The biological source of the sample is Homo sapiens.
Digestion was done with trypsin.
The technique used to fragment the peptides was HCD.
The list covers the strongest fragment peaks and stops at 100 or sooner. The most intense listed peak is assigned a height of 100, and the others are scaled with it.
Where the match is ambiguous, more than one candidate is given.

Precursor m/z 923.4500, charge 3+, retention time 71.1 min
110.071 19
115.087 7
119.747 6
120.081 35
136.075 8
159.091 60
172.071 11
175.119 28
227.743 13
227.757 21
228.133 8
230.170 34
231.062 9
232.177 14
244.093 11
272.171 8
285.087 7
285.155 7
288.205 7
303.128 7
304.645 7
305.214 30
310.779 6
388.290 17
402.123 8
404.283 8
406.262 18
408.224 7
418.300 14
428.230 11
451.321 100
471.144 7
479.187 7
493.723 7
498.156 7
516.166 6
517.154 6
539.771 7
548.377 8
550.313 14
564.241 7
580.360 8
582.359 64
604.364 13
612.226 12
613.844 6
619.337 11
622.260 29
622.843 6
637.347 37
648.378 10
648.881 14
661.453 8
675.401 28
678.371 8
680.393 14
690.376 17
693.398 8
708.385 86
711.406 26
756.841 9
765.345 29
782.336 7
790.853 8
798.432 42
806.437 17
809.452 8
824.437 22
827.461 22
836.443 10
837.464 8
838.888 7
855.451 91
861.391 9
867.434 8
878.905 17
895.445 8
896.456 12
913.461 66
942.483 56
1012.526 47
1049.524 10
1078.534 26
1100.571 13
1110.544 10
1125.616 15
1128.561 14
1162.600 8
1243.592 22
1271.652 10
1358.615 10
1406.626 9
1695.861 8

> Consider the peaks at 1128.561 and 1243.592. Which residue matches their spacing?
Observed difference: 115.031. Matching residue: aspartate (D). Residue mass: 115.027.

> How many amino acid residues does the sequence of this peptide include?
20 residues in total.

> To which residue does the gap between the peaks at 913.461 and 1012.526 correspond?
Taking the difference yields 99.065, in agreement with valine (V), residue mass 99.068.

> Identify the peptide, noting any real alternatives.
[TMTpro]-TSGSAFSWDDNGNLVDSEMK[TMTpro], 99%

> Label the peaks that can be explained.
Imm-F at 120.081; Imm-W at 159.091; internal-NG at 172.071; internal-NL at 228.133; internal-DD at 231.062; internal-GNL at 285.155; internal-SGSA at 303.128; cleaved tag at 305.214; internal-DDNG at 402.123; b1 at 406.262; y1 at 451.321; b3 at 550.313; y2 at 582.359; b4-H2O at 619.337; b4 at 637.347; a5 at 680.393; b5-H2O at 690.376; y3-H2O at 693.398; b5 at 708.385; y3 at 711.406; y4 at 798.432; a6 at 827.461; b6 at 855.451; y5-H2O at 895.445; y5 at 913.461; b7 at 942.483; y6 at 1012.526; a8 at 1100.571; b8-H2O at 1110.544; y7 at 1125.616; b8 at 1128.561; b9 at 1243.592; b10 at 1358.615